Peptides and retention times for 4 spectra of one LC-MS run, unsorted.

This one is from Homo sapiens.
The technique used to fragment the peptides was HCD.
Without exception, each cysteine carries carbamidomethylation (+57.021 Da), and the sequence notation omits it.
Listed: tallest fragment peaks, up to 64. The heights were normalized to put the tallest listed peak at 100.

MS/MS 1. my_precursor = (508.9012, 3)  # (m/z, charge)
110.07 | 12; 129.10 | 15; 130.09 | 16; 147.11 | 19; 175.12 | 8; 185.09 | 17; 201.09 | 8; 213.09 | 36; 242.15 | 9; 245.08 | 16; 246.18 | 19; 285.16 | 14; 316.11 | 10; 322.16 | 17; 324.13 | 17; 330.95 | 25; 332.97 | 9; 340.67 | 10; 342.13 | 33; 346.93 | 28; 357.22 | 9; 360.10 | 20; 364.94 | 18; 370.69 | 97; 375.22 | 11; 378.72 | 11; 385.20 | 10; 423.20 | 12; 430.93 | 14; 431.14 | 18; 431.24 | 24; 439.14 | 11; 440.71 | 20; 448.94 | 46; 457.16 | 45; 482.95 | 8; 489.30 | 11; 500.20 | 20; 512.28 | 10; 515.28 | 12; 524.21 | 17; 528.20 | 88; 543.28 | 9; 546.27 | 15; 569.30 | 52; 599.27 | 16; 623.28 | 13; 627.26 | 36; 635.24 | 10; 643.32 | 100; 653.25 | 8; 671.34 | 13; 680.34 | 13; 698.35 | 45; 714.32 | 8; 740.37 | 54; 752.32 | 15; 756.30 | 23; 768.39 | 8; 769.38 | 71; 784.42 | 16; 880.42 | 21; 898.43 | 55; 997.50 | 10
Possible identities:
1. PDEDAVEAEGHEVK (high, 99%)
Ion assignments:
imm. H: 110.07
y1-H2O: 129.10
y1-NH3: 130.09
y1: 147.11
a2: 185.09
internal EA: 201.09
b2: 213.09
internal DE: 245.08
y2: 246.18
y5²⁺: 285.16
internal EDA: 316.11
internal EGH: 324.13
y6-H2O²⁺: 340.67
b3: 342.13
y3-H2O: 357.22
internal DED: 360.10
y3: 375.22
y7²⁺: 385.20
internal GHEV: 423.20
internal DEDA: 431.14
b4-H2O: 439.14
y8-H2O²⁺: 440.71
b4: 457.16
a5: 500.20
y4: 512.28
b5: 528.20
y5: 569.30
a6: 599.27
b6: 627.26
y6-H2O: 680.34
y6: 698.35
y13²⁺: 714.32
b7: 756.30
y7: 769.38
y8-H2O: 880.42
y8: 898.43
y9: 997.50
RT: 23.5 min

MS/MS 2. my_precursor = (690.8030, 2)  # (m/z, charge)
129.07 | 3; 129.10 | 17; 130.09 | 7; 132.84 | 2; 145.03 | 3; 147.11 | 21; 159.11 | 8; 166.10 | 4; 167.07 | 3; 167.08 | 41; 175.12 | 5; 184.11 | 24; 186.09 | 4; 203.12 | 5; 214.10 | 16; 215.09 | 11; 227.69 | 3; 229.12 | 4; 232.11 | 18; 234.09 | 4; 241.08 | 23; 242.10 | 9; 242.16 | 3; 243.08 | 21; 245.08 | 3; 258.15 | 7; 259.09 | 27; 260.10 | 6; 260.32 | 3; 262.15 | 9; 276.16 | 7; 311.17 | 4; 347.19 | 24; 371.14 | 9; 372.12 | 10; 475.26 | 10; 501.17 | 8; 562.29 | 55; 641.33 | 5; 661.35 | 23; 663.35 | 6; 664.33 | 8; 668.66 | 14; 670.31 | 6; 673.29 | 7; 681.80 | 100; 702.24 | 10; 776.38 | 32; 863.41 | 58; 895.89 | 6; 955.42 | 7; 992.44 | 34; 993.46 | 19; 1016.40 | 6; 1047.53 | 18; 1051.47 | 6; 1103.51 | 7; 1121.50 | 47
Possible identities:
1. QMEESDVSQAEK (high, 99%)
Ion assignments:
y1-H2O: 129.10
y1-NH3: 130.09
y1: 147.11
a2: 232.11
internal EE-H2O: 241.08
b2-H2O: 242.10
b2-NH3: 243.08
y2-H2O: 258.15
internal EE: 259.09
b2: 260.10
y2: 276.16
y3: 347.19
b3-H2O: 371.14
b3-NH3: 372.12
y4: 475.26
b4-NH3: 501.17
y5: 562.29
y6: 661.35
prec-H2O²⁺: 681.80
b6-H2O: 702.24
y7: 776.38
y8: 863.41
b9-H2O: 1016.40
y10: 1121.50
RT: 21.7 min

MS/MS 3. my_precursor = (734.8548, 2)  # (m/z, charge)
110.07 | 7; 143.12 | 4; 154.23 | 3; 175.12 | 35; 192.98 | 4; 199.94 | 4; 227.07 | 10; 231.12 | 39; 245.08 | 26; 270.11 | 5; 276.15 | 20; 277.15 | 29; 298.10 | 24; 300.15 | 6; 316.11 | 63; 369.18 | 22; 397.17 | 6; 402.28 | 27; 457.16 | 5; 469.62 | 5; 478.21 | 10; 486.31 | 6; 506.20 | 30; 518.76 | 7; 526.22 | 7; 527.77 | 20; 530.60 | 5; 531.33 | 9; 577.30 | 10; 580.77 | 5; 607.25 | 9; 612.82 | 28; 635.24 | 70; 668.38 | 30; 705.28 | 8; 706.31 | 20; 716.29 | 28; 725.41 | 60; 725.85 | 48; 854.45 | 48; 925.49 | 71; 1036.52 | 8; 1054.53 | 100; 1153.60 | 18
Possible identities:
1. EDAVEAEGHEVKR (high, 99%)
Ion assignments:
imm. H: 110.07
y1: 175.12
b2-H2O: 227.07
b2: 245.08
b3-H2O: 298.10
internal AVE: 300.15
b3: 316.11
b4-H2O: 397.17
y3: 402.28
y9-H2O²⁺: 518.76
b5-H2O: 526.22
y9²⁺: 527.77
y4: 531.33
y10²⁺: 577.30
y11²⁺: 612.82
y5: 668.38
y6: 725.41
prec-H2O²⁺: 725.85
y7: 854.45
y8: 925.49
y9-H2O: 1036.52
y9: 1054.53
y10: 1153.60
RT: 20.7 min

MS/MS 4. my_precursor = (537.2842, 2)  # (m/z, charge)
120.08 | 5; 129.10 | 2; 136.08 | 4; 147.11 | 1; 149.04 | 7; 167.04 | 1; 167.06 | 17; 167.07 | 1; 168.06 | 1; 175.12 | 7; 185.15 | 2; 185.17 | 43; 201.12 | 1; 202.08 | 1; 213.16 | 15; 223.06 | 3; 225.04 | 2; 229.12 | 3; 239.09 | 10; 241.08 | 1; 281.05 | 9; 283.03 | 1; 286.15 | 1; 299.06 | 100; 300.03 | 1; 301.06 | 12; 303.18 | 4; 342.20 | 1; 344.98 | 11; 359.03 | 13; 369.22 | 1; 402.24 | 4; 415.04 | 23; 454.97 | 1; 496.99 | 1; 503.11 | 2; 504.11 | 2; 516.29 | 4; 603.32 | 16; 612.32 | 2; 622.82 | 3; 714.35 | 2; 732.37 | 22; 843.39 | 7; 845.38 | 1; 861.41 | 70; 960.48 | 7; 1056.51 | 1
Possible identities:
1. LVEESNVQR (high, 99%)
Ion assignments:
y1: 175.12
a2: 185.17
internal VE-CO: 201.12
internal SN: 202.08
b2: 213.16
internal VE: 229.12
y2-NH3: 286.15
y2: 303.18
b3: 342.20
y3: 402.24
y4: 516.29
y5: 603.32
y6: 732.37
y7: 861.41
y8: 960.48
RT: 31.0 min